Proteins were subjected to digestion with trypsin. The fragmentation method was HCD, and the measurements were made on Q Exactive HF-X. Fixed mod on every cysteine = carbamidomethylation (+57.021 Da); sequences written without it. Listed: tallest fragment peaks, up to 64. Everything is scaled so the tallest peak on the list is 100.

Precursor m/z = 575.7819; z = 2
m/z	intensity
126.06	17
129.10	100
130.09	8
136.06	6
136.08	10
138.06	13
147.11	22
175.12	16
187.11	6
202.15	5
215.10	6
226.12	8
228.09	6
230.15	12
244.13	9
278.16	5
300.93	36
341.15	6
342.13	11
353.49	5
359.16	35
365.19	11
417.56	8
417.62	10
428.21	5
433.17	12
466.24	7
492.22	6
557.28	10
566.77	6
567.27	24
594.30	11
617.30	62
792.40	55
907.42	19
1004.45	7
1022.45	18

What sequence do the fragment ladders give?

Precursor m/z 575.7819 at 2+ works out to 1149.549 Da neutral mass.

y ions read from the C-terminal end; the starting point is water plus a proton (19.018):
y1 147.11: +128.09 = K
y2 278.16: +131.05 = M
y3 365.19: +87.03 = S
y4 466.24: +101.05 = T
y(n) 594.30: +128.06 = possibly Q, or A + G
y(n) 792.40: +198.10 = possibly P + T
y(n) 907.42: +115.02 = D
y(n) 1022.45: +115.03 = D
From the final y ion to the full peptide (MH+): 128.11 = K

b series read N-terminus first; origin at a proton (1.007):
b2 244.13: +243.12 = possibly D + K, or R + S
b3 359.16: +115.03 = D
b(n) 1004.45: +645.29 = an open gap
(MH+ - H2O) less the final b ion: 128.10 = K

So far the sequence reads KDD<198.10><128.06>TSMK, with masses in place of the unread parts.

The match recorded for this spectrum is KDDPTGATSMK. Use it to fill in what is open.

PT accounts for the 198.10 gap (calc. 198.100).
GA accounts for the 128.06 gap (calc. 128.059).
Its calculated mass is 1149.534 Da, and the precursor gives 1149.549.

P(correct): 99%
Peak labels:
129.10	y1-H2O
130.09	y1-NH3
147.11	y1
226.12	b2-H2O
244.13	b2
278.16	y2
341.15	b3-H2O
342.13	b3-NH3
359.16	b3
365.19	y3
466.24	y4
566.77	p-H2O²⁺
567.27	p-NH3²⁺
594.30	y6
792.40	y8
907.42	y9
1004.45	b10
1022.45	y10